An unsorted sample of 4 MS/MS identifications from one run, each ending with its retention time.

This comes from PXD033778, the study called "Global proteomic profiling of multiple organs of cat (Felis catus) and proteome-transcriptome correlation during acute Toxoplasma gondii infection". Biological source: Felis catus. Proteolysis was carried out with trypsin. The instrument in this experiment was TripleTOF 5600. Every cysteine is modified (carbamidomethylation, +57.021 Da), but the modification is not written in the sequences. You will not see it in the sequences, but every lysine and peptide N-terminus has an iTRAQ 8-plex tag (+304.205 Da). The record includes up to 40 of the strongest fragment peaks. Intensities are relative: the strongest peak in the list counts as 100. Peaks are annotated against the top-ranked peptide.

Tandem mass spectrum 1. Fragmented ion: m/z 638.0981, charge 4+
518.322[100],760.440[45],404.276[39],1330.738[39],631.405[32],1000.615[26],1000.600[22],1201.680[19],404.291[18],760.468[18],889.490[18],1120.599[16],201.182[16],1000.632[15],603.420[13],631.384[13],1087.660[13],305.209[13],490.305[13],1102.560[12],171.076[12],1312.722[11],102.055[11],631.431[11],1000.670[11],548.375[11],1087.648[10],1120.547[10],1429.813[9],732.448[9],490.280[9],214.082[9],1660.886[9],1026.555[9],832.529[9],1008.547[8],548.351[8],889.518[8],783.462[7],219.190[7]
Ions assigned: 548.375 y2, 832.529 y5, 1000.615 y7, 1087.648 y8, 1201.680 y9, 1330.738 y10, 1429.813 y11, 1660.886 y14, 404.276 b1, 518.322 b2, 631.405 b3, 760.440 b4, 889.490 b5, 1312.722 y10-H2O, 1102.560 b8-H2O, 603.420 a3, 732.448 a4, 102.055 imm E, 305.209 cleaved tag
Match: VNLEESSGVENSPAGARPK
ID confidence: very high, 99%
RT (min): 24.6

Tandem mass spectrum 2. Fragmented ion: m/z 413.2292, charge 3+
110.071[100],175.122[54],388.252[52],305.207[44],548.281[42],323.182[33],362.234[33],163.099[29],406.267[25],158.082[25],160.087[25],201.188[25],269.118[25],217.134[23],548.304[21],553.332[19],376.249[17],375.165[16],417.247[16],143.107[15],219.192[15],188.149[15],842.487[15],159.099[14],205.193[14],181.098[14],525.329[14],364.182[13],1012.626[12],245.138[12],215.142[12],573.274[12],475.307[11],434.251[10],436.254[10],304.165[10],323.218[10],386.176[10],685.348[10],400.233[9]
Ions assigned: 175.122 y1, 304.165 y2, 417.247 y3, 548.281 y4, 685.348 y5, 406.267 b1, 553.332 b2, 525.329 a2, 110.071 imm H
Match: TFHMLER
ID confidence: high, 90%
RT (min): 26.6

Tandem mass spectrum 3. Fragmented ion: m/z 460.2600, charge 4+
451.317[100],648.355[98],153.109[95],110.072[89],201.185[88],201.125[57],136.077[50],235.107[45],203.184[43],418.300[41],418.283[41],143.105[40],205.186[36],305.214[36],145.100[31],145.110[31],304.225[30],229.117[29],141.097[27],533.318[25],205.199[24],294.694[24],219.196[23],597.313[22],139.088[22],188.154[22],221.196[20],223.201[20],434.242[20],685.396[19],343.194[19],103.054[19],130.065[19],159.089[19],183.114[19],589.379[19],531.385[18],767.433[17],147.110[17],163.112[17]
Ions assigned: 451.317 y1, 294.694 y2++, 418.300 b1, 648.355 b3, 685.396 y3-NH3, 110.072 imm H, 305.214 cleaved tag
Match: LDDFLDLNHK
ID confidence: very high, 99%
RT (min): 42.2

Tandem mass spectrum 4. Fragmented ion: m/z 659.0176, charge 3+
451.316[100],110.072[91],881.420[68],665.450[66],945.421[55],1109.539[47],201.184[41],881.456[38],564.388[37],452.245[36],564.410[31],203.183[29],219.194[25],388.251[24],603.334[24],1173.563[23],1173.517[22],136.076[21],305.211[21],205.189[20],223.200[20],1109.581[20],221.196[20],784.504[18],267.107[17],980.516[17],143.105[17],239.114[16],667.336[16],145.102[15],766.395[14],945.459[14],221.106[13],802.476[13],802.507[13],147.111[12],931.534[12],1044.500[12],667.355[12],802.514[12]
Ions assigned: 451.316 y1, 564.410 y2, 665.450 y3, 802.507 y4, 931.534 y5, 452.245 b1, 667.336 b3, 945.421 b5, 1044.500 b6, 1173.517 b7, 784.504 y4-H2O, 603.334 b3-CH4SO, 766.395 b4-CH4SO, 1109.539 b7-CH4SO, 239.114 internal HT, 267.107 internal EH, 110.072 imm H, 136.076 imm Y, 305.211 cleaved tag
Match: M[Oxidation]TNYDVEHTIK
ID confidence: very high, 99%
RT (min): 22.1